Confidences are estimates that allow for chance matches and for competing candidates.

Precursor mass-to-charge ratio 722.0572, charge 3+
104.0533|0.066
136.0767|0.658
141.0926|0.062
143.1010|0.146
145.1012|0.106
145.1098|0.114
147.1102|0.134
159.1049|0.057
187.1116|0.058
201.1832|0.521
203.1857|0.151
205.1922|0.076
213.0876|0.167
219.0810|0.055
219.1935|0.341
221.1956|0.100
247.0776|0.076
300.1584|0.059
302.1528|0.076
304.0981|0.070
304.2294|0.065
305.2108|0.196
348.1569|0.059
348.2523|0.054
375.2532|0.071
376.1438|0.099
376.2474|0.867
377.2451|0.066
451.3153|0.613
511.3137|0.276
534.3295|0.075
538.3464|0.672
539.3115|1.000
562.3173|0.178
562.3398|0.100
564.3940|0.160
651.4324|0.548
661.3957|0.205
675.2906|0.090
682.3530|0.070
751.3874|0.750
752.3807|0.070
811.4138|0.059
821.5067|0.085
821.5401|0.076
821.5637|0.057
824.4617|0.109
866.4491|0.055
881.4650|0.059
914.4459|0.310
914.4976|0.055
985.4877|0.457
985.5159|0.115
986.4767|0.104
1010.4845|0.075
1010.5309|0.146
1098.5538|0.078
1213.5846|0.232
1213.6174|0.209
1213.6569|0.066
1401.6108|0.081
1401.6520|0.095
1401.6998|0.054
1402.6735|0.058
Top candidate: [iTRAQ8plex]-AWVYGEYGGVDVLK[iTRAQ8plex]
Chance of being right: 99%
Modified residues: an iTRAQ 8-plex tag on the N-terminus and an iTRAQ 8-plex tag on K14
Formula: C88[13C]14H154N22[15N]2O27
Theoretical neutral mass: 2163.1826 Da
Backbone bonds with an ion: 8 of 13
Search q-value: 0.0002
Fragment matches: b1+ 376.2474, imm(Y) 136.0767, y1+ 451.3153, b3+ 661.3957, intact tag 305.2108, y2+ 564.3940, b6+ 1010.5309, b4+ 824.4617, b2+ 562.3398, a2+ 534.3295, b5+ 881.4650, a1+ 348.2523
Apparently also in the isolation window: [iTRAQ8plex]-AYPDYALDMGIISK[iTRAQ8plex], 3+, precursor 722.39. Ions: y2+ 538.3464, b2+ 539.3115, y3+ 651.4324, b4+ 751.3874, y5+ 821.5401, b5+ 914.4459, b6+ 985.4877, b10+ 1401.6520

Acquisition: Sample source (organism): Arachis hypogaea. The sample: run type: fraction series; material: shell; extract: high-pH reversed-phase peptide fraction; itraq channels: mixed treatment conditions. Enzyme: trypsin. Instrument: TripleTOF 5600.